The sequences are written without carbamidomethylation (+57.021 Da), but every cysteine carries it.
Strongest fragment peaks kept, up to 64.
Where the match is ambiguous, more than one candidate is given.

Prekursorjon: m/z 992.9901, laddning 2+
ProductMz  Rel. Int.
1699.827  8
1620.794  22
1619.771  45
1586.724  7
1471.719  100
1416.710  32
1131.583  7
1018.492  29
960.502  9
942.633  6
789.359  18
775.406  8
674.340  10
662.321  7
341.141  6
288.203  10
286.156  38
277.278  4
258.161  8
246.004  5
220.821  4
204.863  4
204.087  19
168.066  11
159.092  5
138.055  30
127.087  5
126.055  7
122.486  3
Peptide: VWLDPNEINEIANTNSR (high)
Modified residues: none
Molecular formula: C85H133N25O30
Monoisotopic mass: 1983.9650 Da
Precursor error: +0.3 ppm
Share of listed intensity explained: 47%
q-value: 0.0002
Assigned peaks:
  159.092 Imm-W
  258.161 a2
  286.156 b2
  662.321 y6
  775.406 y7
  1018.492 y9
  1131.583 y10
  1471.719 y13
  1586.724 y14
  1699.827 y15

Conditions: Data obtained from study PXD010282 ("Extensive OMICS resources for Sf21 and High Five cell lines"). The study's record names Spodoptera frugiperda and Trichoplusia ni. The sample: strain: High Five; material: cells; extract: tryptic peptides, high pH reversed-phase prefractionated; method: MaxQuant Andromeda peak list, HCD FTMS. For digestion, trypsin was used. Fragment peaks have been charge-reduced to 1+ wherever their charge could be determined.